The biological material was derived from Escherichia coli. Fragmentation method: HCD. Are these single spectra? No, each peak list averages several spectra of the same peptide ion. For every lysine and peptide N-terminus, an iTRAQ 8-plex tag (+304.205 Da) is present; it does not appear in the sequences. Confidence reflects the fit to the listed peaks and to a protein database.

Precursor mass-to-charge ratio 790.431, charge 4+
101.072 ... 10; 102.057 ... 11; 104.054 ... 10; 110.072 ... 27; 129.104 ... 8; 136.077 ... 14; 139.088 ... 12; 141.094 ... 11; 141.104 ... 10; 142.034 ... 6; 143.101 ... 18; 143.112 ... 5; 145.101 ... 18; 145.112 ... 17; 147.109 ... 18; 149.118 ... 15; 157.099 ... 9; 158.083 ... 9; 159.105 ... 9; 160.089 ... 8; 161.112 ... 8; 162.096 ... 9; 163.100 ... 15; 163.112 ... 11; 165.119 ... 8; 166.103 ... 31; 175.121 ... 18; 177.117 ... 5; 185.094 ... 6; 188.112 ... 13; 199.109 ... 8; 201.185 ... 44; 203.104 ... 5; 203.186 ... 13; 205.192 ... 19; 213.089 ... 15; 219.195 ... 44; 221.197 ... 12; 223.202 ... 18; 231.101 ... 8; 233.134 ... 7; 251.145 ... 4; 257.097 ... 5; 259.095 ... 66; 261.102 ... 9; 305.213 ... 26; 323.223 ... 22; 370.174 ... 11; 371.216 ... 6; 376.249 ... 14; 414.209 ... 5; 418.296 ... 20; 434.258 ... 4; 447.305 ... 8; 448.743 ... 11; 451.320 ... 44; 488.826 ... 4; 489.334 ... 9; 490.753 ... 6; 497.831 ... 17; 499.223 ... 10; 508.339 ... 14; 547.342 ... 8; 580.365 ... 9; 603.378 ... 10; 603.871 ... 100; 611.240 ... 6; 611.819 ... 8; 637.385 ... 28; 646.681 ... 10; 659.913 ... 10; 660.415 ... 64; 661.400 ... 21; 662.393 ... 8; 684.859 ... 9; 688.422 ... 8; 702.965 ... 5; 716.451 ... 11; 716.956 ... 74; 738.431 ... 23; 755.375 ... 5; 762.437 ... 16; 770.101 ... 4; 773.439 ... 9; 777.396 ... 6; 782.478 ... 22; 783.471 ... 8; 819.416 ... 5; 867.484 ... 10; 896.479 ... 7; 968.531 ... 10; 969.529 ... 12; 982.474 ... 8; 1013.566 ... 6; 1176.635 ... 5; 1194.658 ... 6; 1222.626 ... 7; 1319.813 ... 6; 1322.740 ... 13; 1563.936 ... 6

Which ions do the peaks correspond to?
451.320  y1 +K
580.365  y2 +E
637.385  y3 +G
738.431  y4 +T
867.484  y5 +E
968.531  y6 +T
447.305  b3++ +KGV
497.831  b4++ +T
603.871  b6++ +PD
1319.813  b7 +I
660.415  b7++
716.956  b8++ +I
1563.936  b9 +M
782.478  b9++
488.826  b4-H2O++
370.174  int(PTGN)
499.223  int(PTGNE)
102.057  Imm-E
104.054  Imm-M
305.213  intact tag
969.529  y6 M+1

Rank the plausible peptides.
KGVTPDIIMPTGNEETETGEK [99%]

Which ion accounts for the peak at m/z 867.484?
m/z 867.484 is labelled y5, which refers to the last 5 residues (ETGEK), charge 1+.

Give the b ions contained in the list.
b3, b4, b6, b7, b8 and b9.

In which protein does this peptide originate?
Tail-specific protease (prc, P23865), residues 522 to 542.